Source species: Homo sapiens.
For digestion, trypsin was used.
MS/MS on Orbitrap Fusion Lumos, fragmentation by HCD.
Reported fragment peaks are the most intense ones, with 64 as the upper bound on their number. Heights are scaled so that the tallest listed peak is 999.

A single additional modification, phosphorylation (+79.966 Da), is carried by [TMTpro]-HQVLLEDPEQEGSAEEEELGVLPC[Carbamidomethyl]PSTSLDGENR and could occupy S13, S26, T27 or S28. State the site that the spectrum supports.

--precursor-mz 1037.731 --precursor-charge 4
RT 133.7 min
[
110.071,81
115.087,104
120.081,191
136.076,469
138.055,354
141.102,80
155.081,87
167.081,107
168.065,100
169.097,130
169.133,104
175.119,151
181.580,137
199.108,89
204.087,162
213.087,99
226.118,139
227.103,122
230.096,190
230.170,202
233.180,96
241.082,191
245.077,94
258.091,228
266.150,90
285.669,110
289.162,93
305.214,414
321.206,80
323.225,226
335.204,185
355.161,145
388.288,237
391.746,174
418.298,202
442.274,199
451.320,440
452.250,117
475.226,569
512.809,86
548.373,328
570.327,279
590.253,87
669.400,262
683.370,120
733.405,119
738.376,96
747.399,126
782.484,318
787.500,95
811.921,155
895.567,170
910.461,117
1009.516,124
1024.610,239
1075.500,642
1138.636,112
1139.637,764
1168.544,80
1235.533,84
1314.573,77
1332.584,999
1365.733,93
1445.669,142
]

The ions y10 at 1075.500, y12 at 1332.584 and y13 at 1445.669 fit S13 and not S26. Modification at S13 explains y10 at 1075.500, y12 at 1332.584 and y13 at 1445.669; modification at T27 does not. There is a fit between y10 at 1075.500, y12 at 1332.584 and y13 at 1445.669 and S13, and none between y10 at 1075.500, y12 at 1332.584 and y13 at 1445.669 and S28. The residue carrying it is S13: [TMTpro]-HQVLLEDPEQEGS[Phospho]AEEEELGVLPC[Carbamidomethyl]PSTSLDGENR.

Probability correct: 0.99
What each peak is:
110.071 → imm. H
175.119 → y1
199.108 → int. PE-CO
213.087 → int. DP
227.103 → int. PE
230.096 → int. PC[Carbamidomethyl]-CO
245.077 → int. ED
258.091 → int. PC[Carbamidomethyl]
285.669 → b2++
289.162 → y2
305.214 → whole tag
335.204 → b3++
355.161 → int. PEQ
391.746 → b4++
442.274 → b1
475.226 → y4
512.809 → b6++
570.327 → b2
590.253 → y5
669.400 → b3
683.370 → b9++
747.399 → b10++
782.484 → b4
811.921 → b11++
895.567 → b5
910.461 → b14-H3PO4++
1024.610 → b6
1075.500 → y10
1139.637 → b7
1168.544 → b18-H3PO4++
1235.533 → y11
1314.573 → y12-H2O
1332.584 → y12
1365.733 → b9
1445.669 → y13